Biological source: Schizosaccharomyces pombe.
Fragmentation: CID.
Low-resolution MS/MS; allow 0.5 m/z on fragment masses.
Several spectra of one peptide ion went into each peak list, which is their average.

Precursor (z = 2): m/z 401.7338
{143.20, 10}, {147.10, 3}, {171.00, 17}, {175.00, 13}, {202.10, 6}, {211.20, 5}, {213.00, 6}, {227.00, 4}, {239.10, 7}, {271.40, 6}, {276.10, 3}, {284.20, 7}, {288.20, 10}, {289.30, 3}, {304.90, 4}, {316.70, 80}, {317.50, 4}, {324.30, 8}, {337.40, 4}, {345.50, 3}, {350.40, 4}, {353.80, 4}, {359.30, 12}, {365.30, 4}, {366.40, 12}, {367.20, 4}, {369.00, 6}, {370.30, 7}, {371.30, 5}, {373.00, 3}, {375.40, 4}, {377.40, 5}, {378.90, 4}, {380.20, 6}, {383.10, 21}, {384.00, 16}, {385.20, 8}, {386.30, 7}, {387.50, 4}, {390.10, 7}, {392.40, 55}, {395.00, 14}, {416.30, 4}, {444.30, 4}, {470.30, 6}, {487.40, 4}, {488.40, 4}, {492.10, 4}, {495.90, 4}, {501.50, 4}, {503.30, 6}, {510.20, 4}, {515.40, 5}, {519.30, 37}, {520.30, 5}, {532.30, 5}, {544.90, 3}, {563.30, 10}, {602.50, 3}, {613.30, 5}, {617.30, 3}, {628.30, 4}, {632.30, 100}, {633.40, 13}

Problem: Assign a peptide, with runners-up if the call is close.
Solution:
* AVLC[Carbamidomethyl]ALR (confidence 0.99)

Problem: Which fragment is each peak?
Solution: a2 at 143.20, b2 at 171.00, y1 at 175.00, b3 at 284.20, y2 at 288.20, y5++ at 316.70, y3 at 359.30, y6++ at 366.40, parent-H2O++ at 392.40, b4 at 444.30, b5 at 515.40, y4 at 519.30, y4 isotope at 520.30, b6 at 628.30, y5 at 632.30, y5 isotope at 633.40

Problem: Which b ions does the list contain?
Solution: b2, b3, b4, b5 and b6.

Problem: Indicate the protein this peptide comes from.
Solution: AP-1 complex subunit gamma-1 (apl4, Q9UU81), residues 185 to 191.

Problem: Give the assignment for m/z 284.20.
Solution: m/z 284.20 is due to b3, that is, the first 3 residues (AVL), charge 1+.